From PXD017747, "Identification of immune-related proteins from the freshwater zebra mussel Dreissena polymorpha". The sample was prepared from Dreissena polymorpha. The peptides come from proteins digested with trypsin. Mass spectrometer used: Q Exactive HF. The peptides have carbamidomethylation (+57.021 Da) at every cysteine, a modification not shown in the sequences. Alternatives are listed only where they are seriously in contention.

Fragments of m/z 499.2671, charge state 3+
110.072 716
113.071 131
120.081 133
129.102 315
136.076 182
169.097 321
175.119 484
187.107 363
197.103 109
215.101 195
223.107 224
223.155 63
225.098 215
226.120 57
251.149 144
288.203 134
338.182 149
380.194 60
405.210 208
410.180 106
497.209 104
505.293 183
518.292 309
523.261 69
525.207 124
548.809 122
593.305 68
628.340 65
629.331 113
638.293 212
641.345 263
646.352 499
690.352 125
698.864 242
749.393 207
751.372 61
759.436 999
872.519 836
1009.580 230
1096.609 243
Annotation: y1 +R at 175.12, y3 +TE at 405.21, y4 +L at 518.29, y5 +Q at 646.35, y6 +I at 759.44, y7 +L at 872.52, y8 +H at 1009.58, y8++ at 505.29, y9 +S at 1096.61, y9++ at 548.81, y11++ +GQ at 641.35, y12++ +D at 698.86, b2 +VD at 215.10, y5-H2O at 628.34, y5-NH3 at 629.33, y12-NH3++ at 690.35, a2 at 187.11, internal-SH-CO at 197.10, internal-HL-CO at 223.16, internal-SH at 225.10, internal-HL at 251.15, internal-SHL at 338.18, internal-GQSH at 410.18, immonium H at 110.07
Interpretation: VDGQSHLIQLTER, 99%
Theoretical neutral mass: 1494.7791 Da
Mass error: +0.3 ppm
Species: Dreissena polymorpha
Stretches of unproven order: G3-Q4, T11-E12